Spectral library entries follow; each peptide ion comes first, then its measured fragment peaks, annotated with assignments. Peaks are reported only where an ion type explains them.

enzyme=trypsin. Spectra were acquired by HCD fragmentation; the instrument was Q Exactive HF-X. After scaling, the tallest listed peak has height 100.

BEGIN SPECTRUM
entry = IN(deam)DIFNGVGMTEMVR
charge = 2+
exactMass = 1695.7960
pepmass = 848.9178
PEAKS
120.083:9 Imm-F
175.122:29 y1
201.126:9 a2
229.122:11 b2
316.155:16 a3
344.150:97 b3
405.234:11 y3
429.240:34 a4
457.236:9 b4
491.221:22 internal N(deam)DIF
635.326:16 y5
766.371:10 y6
823.391:100 y7
922.461:21 y8
979.483:63 y9
1093.527:67 y10
1223.575:9 y11-NH3
1240.599:69 y11
1353.681:10 y12
END SPECTRUM
Match probability: 98%

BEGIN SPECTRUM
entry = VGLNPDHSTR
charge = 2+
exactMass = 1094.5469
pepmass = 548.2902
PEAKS
110.073:6 Imm-H
129.104:8 a2
143.120:5 internal GL-CO
157.099:10 b2
171.115:6 internal GL
175.121:7 y1
228.138:14 internal LN
270.185:15 b3
285.160:12 internal GLN
347.671:5 y6-H2O++
356.236:3 a4
356.677:27 y6++
363.204:8 y3
384.230:13 b4
405.187:8 y7-NH3++
413.699:23 y7++
470.243:9 y8++
498.753:21 y9++
500.265:32 y4
539.777:18 parent-NH3++
615.296:7 y5
694.340:4 y6-H2O
712.347:100 y6
826.391:28 y7
939.485:4 y8
996.501:7 y9
END SPECTRUM
Match probability: 99%

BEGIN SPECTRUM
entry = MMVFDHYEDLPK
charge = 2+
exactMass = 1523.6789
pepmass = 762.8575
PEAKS
104.055:14 Imm-M
129.104:12 y1-H2O
136.078:29 Imm-Y
147.115:15 y1
226.158:17 y2-H2O
235.096:34 a2
244.169:100 y2
263.092:55 b2
357.255:30 y3
362.161:15 b3
582.282:12 y9++
631.816:14 y10++
901.454:13 y7
1016.475:12 y8
1163.550:22 y9
1168.458:21 b9
1262.623:12 y10
1281.547:13 b10
END SPECTRUM
Match probability: 99%